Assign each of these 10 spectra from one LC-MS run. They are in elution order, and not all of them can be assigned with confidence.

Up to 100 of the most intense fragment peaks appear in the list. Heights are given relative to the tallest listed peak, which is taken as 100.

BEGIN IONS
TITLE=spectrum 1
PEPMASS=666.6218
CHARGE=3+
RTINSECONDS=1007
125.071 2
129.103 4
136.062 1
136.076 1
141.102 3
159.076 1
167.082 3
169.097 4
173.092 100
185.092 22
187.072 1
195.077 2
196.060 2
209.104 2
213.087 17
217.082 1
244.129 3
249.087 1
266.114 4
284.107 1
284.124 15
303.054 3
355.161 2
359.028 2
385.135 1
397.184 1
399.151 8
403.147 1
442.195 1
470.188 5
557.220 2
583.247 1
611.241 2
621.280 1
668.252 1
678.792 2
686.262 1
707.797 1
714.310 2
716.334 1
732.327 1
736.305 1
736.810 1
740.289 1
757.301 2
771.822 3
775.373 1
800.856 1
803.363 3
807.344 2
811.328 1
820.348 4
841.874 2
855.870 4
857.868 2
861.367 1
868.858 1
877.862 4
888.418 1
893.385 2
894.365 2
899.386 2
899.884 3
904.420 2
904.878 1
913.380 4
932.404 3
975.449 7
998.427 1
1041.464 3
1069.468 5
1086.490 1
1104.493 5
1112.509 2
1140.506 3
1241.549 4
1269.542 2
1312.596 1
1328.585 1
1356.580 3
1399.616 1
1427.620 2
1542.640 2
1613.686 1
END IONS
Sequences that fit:
1) DPADASEAHESSSRGEAGAPG | 0.99
Precursor mass error: +3.9 ppm | Share of listed intensity explained: 72% | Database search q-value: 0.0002 | Neutral mass: 1996.844 Da
Fragment annotation:
141.102: internal PA-CO
159.076: internal AS
169.097: internal PA
173.092: y2+
185.092: a2+
187.072: internal AD
195.077: b2-H2O+
209.104: internal AH
213.087: b2+
217.082: internal SE
244.129: y3+
266.114: b3-H2O+
284.124: b3+
355.161: internal PADA
399.151: b4+
403.147: internal DASE
442.195: a5+
470.188: b5+
557.220: b6+
621.280: y13++
668.252: b7-H2O+
686.262: b7+
757.301: b8+
857.868: y18++
868.858: b18-H2O++
877.862: b18++
888.418: y10+
893.385: y19++
894.365: b9+
904.878: b19-NH3++
913.380: b19++
975.449: y11+
1086.490: y12-H2O+
1104.493: y12+
1241.549: y13+
1312.596: y14+

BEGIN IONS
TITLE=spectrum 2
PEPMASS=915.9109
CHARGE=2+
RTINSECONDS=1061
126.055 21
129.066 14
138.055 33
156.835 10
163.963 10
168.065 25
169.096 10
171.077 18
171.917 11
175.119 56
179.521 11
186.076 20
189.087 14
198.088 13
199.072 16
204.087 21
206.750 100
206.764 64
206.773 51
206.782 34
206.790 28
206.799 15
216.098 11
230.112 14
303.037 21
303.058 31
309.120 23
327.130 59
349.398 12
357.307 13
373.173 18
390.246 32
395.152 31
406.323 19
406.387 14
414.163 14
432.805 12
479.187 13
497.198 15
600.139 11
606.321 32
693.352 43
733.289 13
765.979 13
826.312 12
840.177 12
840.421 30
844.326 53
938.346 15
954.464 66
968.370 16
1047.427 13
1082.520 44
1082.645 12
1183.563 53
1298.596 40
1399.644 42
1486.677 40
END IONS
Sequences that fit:
1) ESQSTDTQNFSSESKR | 0.99
Precursor mass error: +2.4 ppm | Share of listed intensity explained: 38% | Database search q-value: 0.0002 | Neutral mass: 1829.807 Da
Fragment annotation:
175.119: y1+
189.087: a2+
199.072: b2-H2O+
327.130: b3-H2O+
390.246: y3+
414.163: b4-H2O+
606.321: y5+
693.352: y6+
840.421: y7+
954.464: y8+
1082.520: y9+
1183.563: y10+
1298.596: y11+
1399.644: y12+
1486.677: y13+

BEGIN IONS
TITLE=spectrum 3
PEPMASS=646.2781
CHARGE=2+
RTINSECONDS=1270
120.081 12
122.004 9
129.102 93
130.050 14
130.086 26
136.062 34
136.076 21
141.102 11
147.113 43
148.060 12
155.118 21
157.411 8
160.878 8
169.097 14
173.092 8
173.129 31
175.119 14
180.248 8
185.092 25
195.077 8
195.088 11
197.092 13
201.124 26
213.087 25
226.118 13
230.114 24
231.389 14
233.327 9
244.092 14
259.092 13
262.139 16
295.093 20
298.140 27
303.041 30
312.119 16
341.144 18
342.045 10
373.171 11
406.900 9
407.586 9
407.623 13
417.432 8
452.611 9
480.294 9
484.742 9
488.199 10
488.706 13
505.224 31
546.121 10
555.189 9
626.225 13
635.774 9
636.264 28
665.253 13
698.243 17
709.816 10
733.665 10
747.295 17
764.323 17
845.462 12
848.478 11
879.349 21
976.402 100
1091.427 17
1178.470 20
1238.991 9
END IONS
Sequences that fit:
1) LSDPDQMNEDK | 0.99
Precursor mass error: +1.4 ppm | Share of listed intensity explained: 48% | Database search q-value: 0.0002 | Neutral mass: 1290.542 Da
Fragment annotation:
129.102: y1-H2O+
130.086: y1-NH3+
147.113: y1+
173.129: a2+
201.124: b2+
262.139: y2+
298.140: b3-H2O+
341.144: internal PDQ
373.171: y3-H2O+
488.199: y4-NH3+
488.706: y8++
505.224: y4+
636.264: y5+
747.295: y6-NH3+
764.323: y6+
879.349: y7+
976.402: y8+
1091.427: y9+
1178.470: y10+

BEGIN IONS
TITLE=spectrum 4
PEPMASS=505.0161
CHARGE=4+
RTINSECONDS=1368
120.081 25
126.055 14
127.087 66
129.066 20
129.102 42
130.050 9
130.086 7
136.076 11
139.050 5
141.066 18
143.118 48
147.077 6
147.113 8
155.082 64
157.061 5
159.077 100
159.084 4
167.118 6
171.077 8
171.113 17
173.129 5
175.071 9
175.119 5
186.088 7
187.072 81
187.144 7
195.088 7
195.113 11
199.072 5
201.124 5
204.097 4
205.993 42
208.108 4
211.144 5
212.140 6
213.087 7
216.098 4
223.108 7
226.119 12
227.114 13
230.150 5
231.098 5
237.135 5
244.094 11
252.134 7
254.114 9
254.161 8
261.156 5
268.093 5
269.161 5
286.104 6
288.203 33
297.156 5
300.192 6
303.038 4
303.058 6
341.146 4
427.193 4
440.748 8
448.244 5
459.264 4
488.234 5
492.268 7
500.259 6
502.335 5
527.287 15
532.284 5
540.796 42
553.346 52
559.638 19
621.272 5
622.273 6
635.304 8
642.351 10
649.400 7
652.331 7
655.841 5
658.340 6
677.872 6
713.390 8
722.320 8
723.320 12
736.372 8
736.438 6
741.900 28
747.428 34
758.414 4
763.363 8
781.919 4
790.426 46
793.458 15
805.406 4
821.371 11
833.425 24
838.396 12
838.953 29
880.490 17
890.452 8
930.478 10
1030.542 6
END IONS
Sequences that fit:
1) DAGPPPGAAPRPADGHPRPLA | 0.99
Precursor mass error: +3.1 ppm | Share of listed intensity explained: 35% | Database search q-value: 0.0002 | Neutral mass: 2016.035 Da
Fragment annotation:
159.077: a2+
187.072: b2+
216.098: a3+
226.119: internal AGP
244.094: b3+
252.134: internal GPP
297.156: internal PGAA
300.192: y3+
341.146: b4+
448.244: internal GHPR
527.287: y16+++
553.346: y5+
559.638: y17+++
642.351: y12++
677.872: y13++
713.390: y14++
741.900: y15++
747.428: y7+
781.919: y16-NH3++
790.426: y16++
838.953: y17++
1030.542: y10+

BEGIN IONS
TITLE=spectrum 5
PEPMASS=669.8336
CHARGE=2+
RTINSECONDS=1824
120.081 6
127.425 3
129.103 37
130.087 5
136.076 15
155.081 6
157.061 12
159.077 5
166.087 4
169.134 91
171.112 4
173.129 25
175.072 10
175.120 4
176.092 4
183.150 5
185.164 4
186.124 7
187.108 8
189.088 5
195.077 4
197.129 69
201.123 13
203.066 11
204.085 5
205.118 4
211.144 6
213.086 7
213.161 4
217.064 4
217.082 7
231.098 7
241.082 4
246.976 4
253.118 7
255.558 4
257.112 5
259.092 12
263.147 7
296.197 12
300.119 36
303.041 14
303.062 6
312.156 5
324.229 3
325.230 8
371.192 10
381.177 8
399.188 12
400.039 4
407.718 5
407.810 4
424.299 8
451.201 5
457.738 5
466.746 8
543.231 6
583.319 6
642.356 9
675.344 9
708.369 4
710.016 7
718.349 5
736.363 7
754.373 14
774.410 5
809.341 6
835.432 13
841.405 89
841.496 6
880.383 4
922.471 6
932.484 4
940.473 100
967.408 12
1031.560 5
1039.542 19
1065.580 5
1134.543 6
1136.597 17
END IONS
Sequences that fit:
1) SDPVVSYRETVS | 0.99
Precursor mass error: +4.7 ppm | Share of listed intensity explained: 40% | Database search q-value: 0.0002 | Neutral mass: 1337.653 Da
Fragment annotation:
136.076: immonium Y
175.072: a2+
187.108: y2-H2O+
203.066: b2+
205.118: y2+
296.197: internal PVV
300.119: b3+
312.156: internal DPV
371.192: a4+
381.177: b4-H2O+
399.188: b4+
736.363: y6-H2O+
754.373: y6+
841.405: y7+
922.471: y8-H2O+
940.473: y8+
1039.542: y9+
1134.543: b10+
1136.597: y10+

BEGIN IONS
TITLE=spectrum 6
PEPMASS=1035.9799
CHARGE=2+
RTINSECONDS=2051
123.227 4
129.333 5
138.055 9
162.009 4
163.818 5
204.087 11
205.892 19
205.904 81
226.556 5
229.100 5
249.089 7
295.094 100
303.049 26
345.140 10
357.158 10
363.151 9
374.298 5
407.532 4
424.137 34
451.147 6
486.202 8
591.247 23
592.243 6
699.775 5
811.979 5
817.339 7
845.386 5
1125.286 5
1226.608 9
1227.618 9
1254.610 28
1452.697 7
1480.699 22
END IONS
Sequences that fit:
1) SGEATDGARPQALPEPMQES | 0.90
Precursor mass error: +6.2 ppm | Share of listed intensity explained: 28% | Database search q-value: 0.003 | Neutral mass: 2069.945 Da
Fragment annotation:
345.140: b4+
357.158: internal PMQ
363.151: y3+
486.202: internal EPMQ
591.247: y5+
817.339: y7+
845.386: b9+
1226.608: a13+
1227.618: a13+ M+1
1254.610: b13+
1480.699: b15+

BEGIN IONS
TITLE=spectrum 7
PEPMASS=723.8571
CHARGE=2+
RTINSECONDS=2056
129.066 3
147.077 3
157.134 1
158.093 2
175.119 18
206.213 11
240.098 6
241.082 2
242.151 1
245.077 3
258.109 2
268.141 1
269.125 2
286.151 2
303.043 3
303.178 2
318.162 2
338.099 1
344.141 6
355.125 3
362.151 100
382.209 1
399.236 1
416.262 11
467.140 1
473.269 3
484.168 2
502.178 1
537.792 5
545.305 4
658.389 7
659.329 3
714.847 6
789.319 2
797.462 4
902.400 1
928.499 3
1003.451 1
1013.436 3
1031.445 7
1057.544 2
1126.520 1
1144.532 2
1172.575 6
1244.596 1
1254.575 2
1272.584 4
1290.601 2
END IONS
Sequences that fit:
1) EQDEMRLELQR | 0.99
Precursor mass error: +4.4 ppm | Share of listed intensity explained: 47% | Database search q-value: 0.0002 | Neutral mass: 1445.700 Da
Fragment annotation:
158.093: y1-NH3+
175.119: y1+
240.098: b2-H2O+
241.082: b2-NH3+
242.151: internal LQ
245.077: internal DE
258.109: b2+
286.151: y2-NH3+
303.178: y2+
355.125: b3-H2O+
399.236: y3-NH3+
416.262: y3+
473.269: y7++
484.168: b4-H2O+
502.178: b4+
537.792: y8++
545.305: y4+
658.389: y5+
659.329: y10++
714.847: parent-H2O++
789.319: b6+
797.462: y6-NH3+
902.400: b7+
928.499: y7-NH3+
1003.451: a8+
1013.436: b8-H2O+
1031.445: b8+
1057.544: y8-NH3+
1126.520: b9-H2O+
1144.532: b9+
1172.575: y9-NH3+
1244.596: a10+
1254.575: b10-H2O+
1272.584: b10+

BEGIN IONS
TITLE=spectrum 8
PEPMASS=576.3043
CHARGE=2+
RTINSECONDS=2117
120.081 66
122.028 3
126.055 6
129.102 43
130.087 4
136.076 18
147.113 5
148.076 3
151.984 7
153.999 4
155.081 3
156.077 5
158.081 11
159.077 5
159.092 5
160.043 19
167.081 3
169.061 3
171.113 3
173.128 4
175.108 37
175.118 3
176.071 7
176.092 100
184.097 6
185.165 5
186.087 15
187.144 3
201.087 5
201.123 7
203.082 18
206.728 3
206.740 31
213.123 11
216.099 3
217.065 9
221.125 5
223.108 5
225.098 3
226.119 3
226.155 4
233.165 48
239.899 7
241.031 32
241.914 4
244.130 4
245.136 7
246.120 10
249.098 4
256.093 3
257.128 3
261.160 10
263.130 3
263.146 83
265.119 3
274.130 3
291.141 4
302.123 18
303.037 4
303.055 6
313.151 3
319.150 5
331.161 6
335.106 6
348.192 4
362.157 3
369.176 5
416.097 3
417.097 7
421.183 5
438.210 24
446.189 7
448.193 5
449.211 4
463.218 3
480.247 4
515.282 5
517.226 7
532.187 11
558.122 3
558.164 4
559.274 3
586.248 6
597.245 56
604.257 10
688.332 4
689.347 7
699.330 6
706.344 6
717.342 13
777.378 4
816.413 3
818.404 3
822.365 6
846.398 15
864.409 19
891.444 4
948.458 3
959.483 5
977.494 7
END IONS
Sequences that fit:
1) FISDKDASIVG | 0.80
Neutral mass: 1150.594 Da
Fragment annotation:
120.081: immonium F
175.108: y2+
233.165: a2+
261.160: b2+
313.151: internal SDK-H2O
331.161: internal SDK
348.192: b3+
446.189: internal SDKD
463.218: b4+
480.247: b9-H2O++
688.332: b6-H2O+
706.344: b6+
777.378: b7+
846.398: b8-H2O+
864.409: b8+
891.444: y9+
959.483: b9-H2O+
977.494: b9+

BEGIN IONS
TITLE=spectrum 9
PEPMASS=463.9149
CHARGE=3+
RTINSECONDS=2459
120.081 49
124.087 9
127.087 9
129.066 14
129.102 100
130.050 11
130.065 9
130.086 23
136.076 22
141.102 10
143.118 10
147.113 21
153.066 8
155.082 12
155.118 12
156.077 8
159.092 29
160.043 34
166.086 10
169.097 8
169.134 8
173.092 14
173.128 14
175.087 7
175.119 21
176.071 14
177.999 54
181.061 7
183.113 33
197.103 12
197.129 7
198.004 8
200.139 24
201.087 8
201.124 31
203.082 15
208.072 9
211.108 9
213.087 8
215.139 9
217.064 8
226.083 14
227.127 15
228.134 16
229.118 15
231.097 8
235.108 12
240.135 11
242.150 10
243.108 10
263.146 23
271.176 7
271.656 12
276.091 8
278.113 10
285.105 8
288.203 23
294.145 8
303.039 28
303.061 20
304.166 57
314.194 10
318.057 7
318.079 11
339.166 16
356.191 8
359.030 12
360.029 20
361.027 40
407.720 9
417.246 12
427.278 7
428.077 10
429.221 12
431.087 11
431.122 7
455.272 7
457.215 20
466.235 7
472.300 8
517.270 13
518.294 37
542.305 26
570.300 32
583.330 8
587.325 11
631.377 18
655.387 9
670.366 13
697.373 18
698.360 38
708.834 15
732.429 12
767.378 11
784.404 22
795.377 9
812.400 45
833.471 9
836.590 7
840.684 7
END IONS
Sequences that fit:
1) EVGAAETTLTELR | 0.90
Precursor mass error: +5.9 ppm | Share of listed intensity explained: 13% | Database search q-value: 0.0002 | Neutral mass: 1388.723 Da
Fragment annotation:
175.119: y1+
201.124: a2+
211.108: b2-H2O+
229.118: b2+
271.176: y2-NH3+
288.203: y2+
339.166: b4-H2O+
417.246: y3+
518.294: y4+
631.377: y5+
732.429: y6+
833.471: y7+

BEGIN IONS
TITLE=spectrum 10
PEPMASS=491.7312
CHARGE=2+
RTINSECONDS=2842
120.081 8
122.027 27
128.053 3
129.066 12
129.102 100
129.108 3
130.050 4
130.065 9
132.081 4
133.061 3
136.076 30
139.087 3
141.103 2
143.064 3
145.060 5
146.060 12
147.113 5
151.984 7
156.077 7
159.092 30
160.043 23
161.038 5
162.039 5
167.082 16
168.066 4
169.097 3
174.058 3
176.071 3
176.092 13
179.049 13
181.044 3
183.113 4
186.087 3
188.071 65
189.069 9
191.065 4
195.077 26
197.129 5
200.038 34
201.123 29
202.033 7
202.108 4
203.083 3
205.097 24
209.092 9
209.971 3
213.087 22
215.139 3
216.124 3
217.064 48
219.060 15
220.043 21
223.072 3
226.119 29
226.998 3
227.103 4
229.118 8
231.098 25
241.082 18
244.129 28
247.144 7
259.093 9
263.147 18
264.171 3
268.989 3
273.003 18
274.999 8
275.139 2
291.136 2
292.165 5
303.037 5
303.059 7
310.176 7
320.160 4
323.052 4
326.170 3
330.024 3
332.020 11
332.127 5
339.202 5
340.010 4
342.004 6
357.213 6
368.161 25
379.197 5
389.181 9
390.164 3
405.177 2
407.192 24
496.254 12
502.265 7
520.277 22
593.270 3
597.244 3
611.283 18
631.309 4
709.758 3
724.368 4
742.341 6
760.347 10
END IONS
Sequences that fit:
1) EELDKYW | 0.80
Neutral mass: 981.448 Da
Fragment annotation:
136.076: immonium Y
159.092: immonium W
205.097: y1+
231.098: a2+
241.082: b2-H2O+
259.093: b2+
368.161: y2+
496.254: y3+
593.270: y4-H2O+
611.283: y4+
724.368: y5+
760.347: b6-H2O+

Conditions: Source organism: Homo sapiens. Sample details: material: organoid conditioned medium; treatment: forskolin; dose: 10 µM; time: 24 h secretion after 5 days differentiation; extract: 10 kDa filtrate, endogenous peptides. Proteolytic enzyme: trypsin. Setup: Q Exactive HF, HCD.